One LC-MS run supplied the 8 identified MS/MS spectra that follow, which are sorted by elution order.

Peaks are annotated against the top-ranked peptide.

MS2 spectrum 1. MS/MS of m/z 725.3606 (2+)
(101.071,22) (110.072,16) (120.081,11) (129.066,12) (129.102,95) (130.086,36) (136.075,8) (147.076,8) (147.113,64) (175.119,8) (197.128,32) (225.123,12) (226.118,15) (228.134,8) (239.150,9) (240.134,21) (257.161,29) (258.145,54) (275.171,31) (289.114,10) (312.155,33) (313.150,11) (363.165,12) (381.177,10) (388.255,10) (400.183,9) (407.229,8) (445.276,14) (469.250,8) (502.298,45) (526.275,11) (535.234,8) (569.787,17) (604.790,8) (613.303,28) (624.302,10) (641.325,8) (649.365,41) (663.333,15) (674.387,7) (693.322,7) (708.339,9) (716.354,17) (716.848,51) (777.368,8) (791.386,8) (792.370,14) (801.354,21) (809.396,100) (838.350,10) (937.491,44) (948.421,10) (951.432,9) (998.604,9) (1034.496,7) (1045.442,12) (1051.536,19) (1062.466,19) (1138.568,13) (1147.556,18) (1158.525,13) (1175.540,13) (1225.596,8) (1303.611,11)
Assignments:
- 147.113: y1+
- 275.171: y2+
- 388.255: y3+
- 445.276: y4+
- 502.298: y5+
- 649.365: y6+
- 809.396: y7+
- 937.491: y8+
- 469.250: y8++
- 1051.536: y9+
- 526.275: y9++
- 1138.568: y10+
- 569.787: y10++
- 1225.596: y11+
- 613.303: y11++
- 225.123: b2+
- 312.155: b3+
- 641.325: b6+
- 801.354: b7+
- 948.421: b8+
- 1062.466: b10+
- 1175.540: b11+
- 1303.611: b12+
- 129.102: y1-H2O+
- 130.086: y1-NH3+
- 257.161: y2-H2O+
- 258.145: y2-NH3+
- 792.370: y7-NH3+
- 604.790: y11-NH3++
- 381.177: b4-H2O+
- 624.302: b6-NH3+
- 1045.442: b10-NH3+
- 1158.525: b11-NH3+
- 197.128: a2+
- 1147.556: a11+
- 716.354: prec-H2O++
- 716.848: prec-NH3++
- 228.134: internal-GGL
- 289.114: internal-SSN
- 101.071: immonium Q
- 120.081: immonium F
Match: [Gln->pyro-Glu]-QISSNKC[Carbamidomethyl]FGGLQK
Match confidence: 99%
Also possible: none found

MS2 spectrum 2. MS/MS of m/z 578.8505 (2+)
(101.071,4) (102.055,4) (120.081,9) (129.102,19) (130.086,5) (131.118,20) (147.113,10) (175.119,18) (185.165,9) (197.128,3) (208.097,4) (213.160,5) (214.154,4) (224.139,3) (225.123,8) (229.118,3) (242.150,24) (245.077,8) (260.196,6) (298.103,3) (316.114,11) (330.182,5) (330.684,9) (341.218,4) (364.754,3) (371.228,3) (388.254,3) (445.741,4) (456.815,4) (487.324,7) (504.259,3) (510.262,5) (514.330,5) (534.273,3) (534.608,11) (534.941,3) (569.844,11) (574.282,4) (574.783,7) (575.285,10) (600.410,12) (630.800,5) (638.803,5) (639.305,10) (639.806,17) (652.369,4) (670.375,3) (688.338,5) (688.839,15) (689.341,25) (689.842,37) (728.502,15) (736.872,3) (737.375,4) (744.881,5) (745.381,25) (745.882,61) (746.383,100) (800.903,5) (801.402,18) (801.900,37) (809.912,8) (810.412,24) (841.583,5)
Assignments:
- 147.113: y1+
- 260.196: y2+
- 388.254: y3+
- 487.324: y4+
- 600.410: y5+
- 728.502: y6+
- 364.754: y6++
- 841.583: y7+
- 456.815: y8++
- 514.330: y9++
- 245.077: b2+
- 316.114: b3+
- 670.375: b6+
- 129.102: y1-H2O+
- 130.086: y1-NH3+
- 371.228: y3-NH3+
- 298.103: b3-H2O+
- 652.369: b6-H2O+
- 102.055: a1+
- 569.844: prec-H2O++
- 101.071: immonium Q
Match: EDALKLVQLK
Match confidence: 99%
Also possible: none found

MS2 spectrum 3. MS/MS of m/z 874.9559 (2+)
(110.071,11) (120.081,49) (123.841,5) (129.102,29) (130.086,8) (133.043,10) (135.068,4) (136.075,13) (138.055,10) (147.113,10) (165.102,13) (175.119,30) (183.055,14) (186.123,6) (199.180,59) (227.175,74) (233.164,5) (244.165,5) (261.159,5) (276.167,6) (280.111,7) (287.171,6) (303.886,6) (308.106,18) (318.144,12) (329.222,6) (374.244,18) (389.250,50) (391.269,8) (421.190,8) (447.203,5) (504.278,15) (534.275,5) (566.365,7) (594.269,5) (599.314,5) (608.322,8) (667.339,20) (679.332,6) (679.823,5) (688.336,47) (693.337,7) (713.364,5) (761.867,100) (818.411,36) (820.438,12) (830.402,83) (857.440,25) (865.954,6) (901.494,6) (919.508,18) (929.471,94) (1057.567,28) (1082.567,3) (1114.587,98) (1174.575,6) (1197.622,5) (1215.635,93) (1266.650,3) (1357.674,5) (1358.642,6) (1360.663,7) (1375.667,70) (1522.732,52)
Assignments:
- 175.119: y1+
- 276.167: y2+
- 389.250: y3+
- 504.278: y4+
- 667.339: y5+
- 830.402: y6+
- 929.471: y7+
- 1057.567: y8+
- 1114.587: y9+
- 1215.635: y10+
- 608.322: y10++
- 1375.667: y11+
- 688.336: y11++
- 1522.732: y12+
- 761.867: y12++
- 818.411: y13++
- 227.175: b2+
- 374.244: b3+
- 534.275: b4+
- 820.438: b7+
- 919.508: b8+
- 1082.567: b9+
- 1360.663: b11+
- 1197.622: y10-H2O+
- 599.314: y10-H2O++
- 1358.642: y11-NH3+
- 679.332: y11-H2O++
- 679.823: y11-NH3++
- 901.494: b8-H2O+
- 199.180: a2+
- 865.954: prec-H2O++
- 186.123: internal-GK
- 233.164: internal-LF-CO
- 261.159: internal-LF
- 280.111: internal-FC[Carbamidomethyl]-CO
- 287.171: internal-TGK
- 308.106: internal-FC[Carbamidomethyl]
- 421.190: internal-LFC[Carbamidomethyl]
- 447.203: internal-C[Carbamidomethyl]TGK
- 120.081: immonium F
- 133.043: immonium C(cam)
- 136.075: immonium Y
Match: LLFC[Carbamidomethyl]TGKVYYDLTR
Match confidence: 99%
Also possible: none found

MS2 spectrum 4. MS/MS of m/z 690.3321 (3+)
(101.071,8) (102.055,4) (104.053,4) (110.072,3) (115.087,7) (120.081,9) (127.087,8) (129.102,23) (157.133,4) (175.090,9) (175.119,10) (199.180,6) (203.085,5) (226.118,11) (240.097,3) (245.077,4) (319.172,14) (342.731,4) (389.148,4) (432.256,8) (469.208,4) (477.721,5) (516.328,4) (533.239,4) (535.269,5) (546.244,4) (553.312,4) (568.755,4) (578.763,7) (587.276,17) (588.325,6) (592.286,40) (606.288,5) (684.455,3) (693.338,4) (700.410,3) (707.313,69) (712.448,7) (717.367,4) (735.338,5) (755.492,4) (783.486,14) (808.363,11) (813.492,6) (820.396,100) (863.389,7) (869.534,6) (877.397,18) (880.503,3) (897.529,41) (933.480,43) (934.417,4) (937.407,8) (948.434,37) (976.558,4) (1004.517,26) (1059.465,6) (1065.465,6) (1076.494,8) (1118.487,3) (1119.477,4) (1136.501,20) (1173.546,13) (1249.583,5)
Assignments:
- 175.119: y1+
- 319.172: y3+
- 432.256: y4+
- 707.313: y6+
- 820.396: y7+
- 933.480: y8+
- 1004.517: y9+
- 203.085: b2+
- 535.269: b5+
- 592.286: b6+
- 693.338: b7+
- 808.363: b8+
- 937.407: b9+
- 469.208: b9++
- 1065.465: b10+
- 533.239: b10++
- 1136.501: b11+
- 568.755: b11++
- 1249.583: b12+
- 1118.487: b11-H2O+
- 1119.477: b11-NH3+
- 175.090: a2+
- 245.077: internal-DE
- 389.148: internal-IDC[Carbamidomethyl]
- 101.071: immonium Q
- 102.055: immonium E
- 104.053: immonium M
- 120.081: immonium F
Match: AMKGFGTDEQAIIDC[Carbamidomethyl]LGSR
Match confidence: 99%
Also possible: none found

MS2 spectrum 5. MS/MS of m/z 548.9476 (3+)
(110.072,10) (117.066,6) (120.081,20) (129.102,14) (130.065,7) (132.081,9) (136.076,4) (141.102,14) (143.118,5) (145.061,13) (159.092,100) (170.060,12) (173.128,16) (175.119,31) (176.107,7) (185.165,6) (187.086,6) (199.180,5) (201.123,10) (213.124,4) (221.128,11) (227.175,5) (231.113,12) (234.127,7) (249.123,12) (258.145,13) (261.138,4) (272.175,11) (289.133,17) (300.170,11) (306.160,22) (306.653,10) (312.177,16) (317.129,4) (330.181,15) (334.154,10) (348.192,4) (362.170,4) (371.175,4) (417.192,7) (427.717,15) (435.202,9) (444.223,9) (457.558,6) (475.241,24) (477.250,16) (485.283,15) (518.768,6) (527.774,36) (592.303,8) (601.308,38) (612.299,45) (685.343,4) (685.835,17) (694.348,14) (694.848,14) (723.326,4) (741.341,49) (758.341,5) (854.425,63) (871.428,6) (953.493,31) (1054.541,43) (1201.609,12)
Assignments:
- 175.119: y1+
- 312.177: y2+
- 475.241: y3+
- 612.299: y4+
- 306.653: y4++
- 741.341: y5+
- 371.175: y5++
- 854.425: y6+
- 427.717: y6++
- 953.493: y7+
- 477.250: y7++
- 1054.541: y8+
- 527.774: y8++
- 1201.609: y9+
- 601.308: y9++
- 694.348: y10++
- 145.061: b2+
- 258.145: b3+
- 444.223: b4+
- 723.326: y5-H2O+
- 362.170: y5-H2O++
- 518.768: y8-H2O++
- 592.303: y9-H2O++
- 685.343: y10-H2O++
- 685.835: y10-NH3++
- 117.066: a2+
- 173.128: internal-TV-CO
- 201.123: internal-TV
- 221.128: internal-FT-CO
- 231.113: internal-FT-H2O
- 249.123: internal-FT
- 272.175: internal-LW-CO
- 300.170: internal-LW
- 306.160: internal-WF-CO
- 330.181: internal-FTV-H2O
- 334.154: internal-WF
- 348.192: internal-FTV
- 417.192: internal-WFT-H2O
- 435.202: internal-WFT
- 110.072: immonium H
- 120.081: immonium F
- 136.076: immonium Y
- 159.092: immonium W
- 694.848: y10++ M+1
Match: SGLWFTVLEHYHR
Match confidence: 99%
Also possible: none found

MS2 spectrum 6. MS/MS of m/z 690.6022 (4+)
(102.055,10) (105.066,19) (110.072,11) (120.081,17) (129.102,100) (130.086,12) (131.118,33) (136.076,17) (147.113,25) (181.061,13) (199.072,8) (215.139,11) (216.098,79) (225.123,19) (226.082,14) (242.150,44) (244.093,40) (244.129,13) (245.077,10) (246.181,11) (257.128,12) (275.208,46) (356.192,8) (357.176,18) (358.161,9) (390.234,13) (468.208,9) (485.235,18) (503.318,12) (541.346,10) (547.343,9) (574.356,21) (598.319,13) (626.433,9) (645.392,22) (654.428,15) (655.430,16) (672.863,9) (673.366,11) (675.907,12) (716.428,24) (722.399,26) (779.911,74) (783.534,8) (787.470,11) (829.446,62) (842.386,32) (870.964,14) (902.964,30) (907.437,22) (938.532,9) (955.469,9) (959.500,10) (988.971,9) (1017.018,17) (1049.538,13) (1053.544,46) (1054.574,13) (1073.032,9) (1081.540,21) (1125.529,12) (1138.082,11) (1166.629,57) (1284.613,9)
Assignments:
- 147.113: y1+
- 275.208: y2+
- 390.234: y3+
- 503.318: y4+
- 574.356: y5+
- 645.392: y6+
- 716.428: y7+
- 787.470: y8+
- 672.863: y13++
- 722.399: y14++
- 779.911: y15++
- 829.446: y16++
- 902.964: y17++
- 959.500: y18++
- 1017.018: y19++
- 1081.540: y20++
- 1138.082: y21++
- 242.150: b2+
- 356.192: b3+
- 485.235: b4+
- 598.319: b5+
- 842.386: b7+
- 955.469: b8+
- 129.102: y1-H2O+
- 130.086: y1-NH3+
- 870.964: y17-CH4SO++
- 1049.538: y20-CH4SO++
- 1073.032: y20-NH3++
- 225.123: b2-NH3+
- 468.208: b4-NH3+
- 216.098: internal-NE-CO
- 226.082: internal-NE-H2O
- 244.093: internal-NE
- 244.129: internal-DK
- 245.077: internal-ED
- 357.176: internal-NEI
- 358.161: internal-IED
- 102.055: immonium E
- 673.366: y13++ M+1
Match: LQNEIEDLM[Oxidation]VDVERSNAAAAALDKK
Match confidence: 99%
Also possible: none found

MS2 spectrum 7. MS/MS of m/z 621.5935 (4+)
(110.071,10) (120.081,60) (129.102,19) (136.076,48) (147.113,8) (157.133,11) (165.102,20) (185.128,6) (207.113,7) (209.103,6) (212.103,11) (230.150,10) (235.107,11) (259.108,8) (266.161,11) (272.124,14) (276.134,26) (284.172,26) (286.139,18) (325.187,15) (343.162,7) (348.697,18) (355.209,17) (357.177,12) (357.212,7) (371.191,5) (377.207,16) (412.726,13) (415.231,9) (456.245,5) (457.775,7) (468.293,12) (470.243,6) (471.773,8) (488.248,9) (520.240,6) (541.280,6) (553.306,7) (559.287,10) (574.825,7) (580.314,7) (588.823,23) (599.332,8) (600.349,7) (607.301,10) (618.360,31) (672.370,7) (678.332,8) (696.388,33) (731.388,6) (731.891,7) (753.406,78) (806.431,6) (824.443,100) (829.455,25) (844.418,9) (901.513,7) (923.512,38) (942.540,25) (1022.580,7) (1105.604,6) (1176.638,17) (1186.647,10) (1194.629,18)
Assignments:
- 147.113: y1+
- 284.172: y2+
- 355.209: y3+
- 468.293: y4+
- 599.332: y5+
- 696.388: y6+
- 348.697: y6++
- 753.406: y7+
- 377.207: y7++
- 824.443: y8+
- 412.726: y8++
- 923.512: y9+
- 1022.580: y10+
- 1194.629: y12+
- 276.134: b2+
- 618.360: b5+
- 829.455: b7+
- 415.231: b7++
- 942.540: b8+
- 471.773: b8++
- 1105.604: b9+
- 553.306: b9++
- 1176.638: b10+
- 588.823: b10++
- 731.388: b13++
- 129.102: y1-H2O+
- 266.161: y2-H2O+
- 259.108: b2-NH3+
- 488.248: b4-NH3+
- 600.349: b5-H2O+
- 580.314: b10-NH3++
- 157.133: internal-AI-CO
- 185.128: internal-AI
- 207.113: internal-YA-CO
- 209.103: internal-AH
- 212.103: internal-PN
- 230.150: internal-TK
- 235.107: internal-YA
- 272.124: internal-GDV
- 286.139: internal-IGD
- 325.187: internal-IPN
- 357.177: internal-AIGD
- 371.191: internal-GDVV
- 559.287: internal-PNIYA
- 672.370: internal-PNIYAI
- 110.071: immonium H
- 120.081: immonium F
- 136.076: immonium Y
- 731.891: b13++ M+1
Match: FQTKIPNIYAIGDVVAGPMLAHK
Match confidence: 99%
Also possible: none found

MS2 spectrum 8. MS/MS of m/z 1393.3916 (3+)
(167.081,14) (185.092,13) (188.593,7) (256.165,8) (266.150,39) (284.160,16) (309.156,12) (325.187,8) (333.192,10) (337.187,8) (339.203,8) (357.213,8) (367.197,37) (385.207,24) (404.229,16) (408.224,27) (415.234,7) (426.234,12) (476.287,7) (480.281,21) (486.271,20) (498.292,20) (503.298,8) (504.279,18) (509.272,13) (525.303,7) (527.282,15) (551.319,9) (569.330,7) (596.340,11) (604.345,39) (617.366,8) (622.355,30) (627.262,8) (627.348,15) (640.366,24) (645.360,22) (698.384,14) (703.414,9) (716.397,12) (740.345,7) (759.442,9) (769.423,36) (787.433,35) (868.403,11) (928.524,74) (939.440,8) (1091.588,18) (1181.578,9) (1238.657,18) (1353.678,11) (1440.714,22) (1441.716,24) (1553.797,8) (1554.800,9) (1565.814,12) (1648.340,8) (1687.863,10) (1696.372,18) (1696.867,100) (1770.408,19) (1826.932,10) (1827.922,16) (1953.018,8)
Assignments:
- 333.192: y2+
- 404.229: y3+
- 503.298: y4+
- 604.345: y5+
- 703.414: y6+
- 928.524: y9+
- 1091.588: y10+
- 1238.657: y11+
- 1353.678: y12+
- 1440.714: y13+
- 1553.797: y14+
- 1696.372: y31++
- 426.234: b5+
- 527.282: b6+
- 640.366: b7+
- 787.433: b8+
- 486.271: y4-NH3+
- 1687.863: y31-NH3++
- 309.156: b4-H2O+
- 408.224: b5-H2O+
- 509.272: b6-H2O+
- 622.355: b7-H2O+
- 769.423: b8-H2O+
- 759.442: a8+
- 167.081: internal-PS-H2O
- 185.092: internal-PS
- 266.150: internal-PSV-H2O
- 284.160: internal-PSV
- 325.187: internal-PGAV
- 385.207: internal-PSVT
- 498.292: internal-PSVTL
- 525.303: internal-PGAVTV
- 627.262: internal-PPSSEE
- 645.360: internal-PSVTLF
- 1441.716: y13+ M+1
- 1554.800: y14+ M+1
Match: AAPSVTLFPPSSEELQANKATLVC[Carbamidomethyl]LISDFYPGAVTVAWK
Match confidence: 90%
Also possible: none found

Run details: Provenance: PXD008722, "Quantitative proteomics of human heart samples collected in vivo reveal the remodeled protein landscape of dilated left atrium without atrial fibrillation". Organism of origin: Homo sapiens. Sample details: material: right atrium biopsy; clinical group: mitral valve regurgitation; fraction: 6. Proteins were proteolysed with trypsin. Spectra from Q Exactive, fragmentation method HCD.